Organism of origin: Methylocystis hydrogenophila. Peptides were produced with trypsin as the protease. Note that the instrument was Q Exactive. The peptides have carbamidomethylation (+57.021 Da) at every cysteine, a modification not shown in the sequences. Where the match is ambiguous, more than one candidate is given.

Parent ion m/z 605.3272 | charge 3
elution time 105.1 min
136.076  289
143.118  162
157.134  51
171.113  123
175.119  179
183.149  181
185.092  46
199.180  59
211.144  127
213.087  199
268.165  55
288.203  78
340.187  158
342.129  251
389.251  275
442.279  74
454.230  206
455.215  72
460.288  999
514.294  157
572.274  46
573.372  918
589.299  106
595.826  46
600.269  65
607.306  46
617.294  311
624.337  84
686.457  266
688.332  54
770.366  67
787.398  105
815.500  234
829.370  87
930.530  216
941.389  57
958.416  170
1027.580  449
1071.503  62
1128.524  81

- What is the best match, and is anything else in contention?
  VAPIENYPDELLATLR
Estimated probability: 0.99

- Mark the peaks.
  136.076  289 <imm. Y>
143.118  162 <a2>
157.134  51 <none>
171.113  123 <b2>
175.119  179 <y1>
183.149  181 <int PI-CO>
185.092  46 <int PD-CO>
199.180  59 <none>
211.144  127 <int PI>
213.087  199 <int PD>
268.165  55 <b3>
288.203  78 <y2>
340.187  158 <int PIE>
342.129  251 <int PDE>
389.251  275 <y3>
442.279  74 <y4-H2O>
454.230  206 <int PIEN>
455.215  72 <int PDEL>
460.288  999 <y4>
514.294  157 <y9++>
572.274  46 <none>
573.372  918 <y5>
589.299  106 <none>
595.826  46 <y10++>
600.269  65 <none>
607.306  46 <b6-NH3>
617.294  311 <int PIENY>
624.337  84 <b6>
686.457  266 <y6>
688.332  54 <none>
770.366  67 <b7-NH3>
787.398  105 <b7>
815.500  234 <y7>
829.370  87 <none>
930.530  216 <y8>
941.389  57 <none>
958.416  170 <none>
1027.580  449 <y9>
1071.503  62 <none>
1128.524  81 <b10>

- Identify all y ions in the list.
  y1, y2, y3, y4, y5, y6, y7, y8, y9 and y10.

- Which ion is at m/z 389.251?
  The annotation at m/z 389.251 is y3, which stands for the last 3 residues (TLR), charge 1+.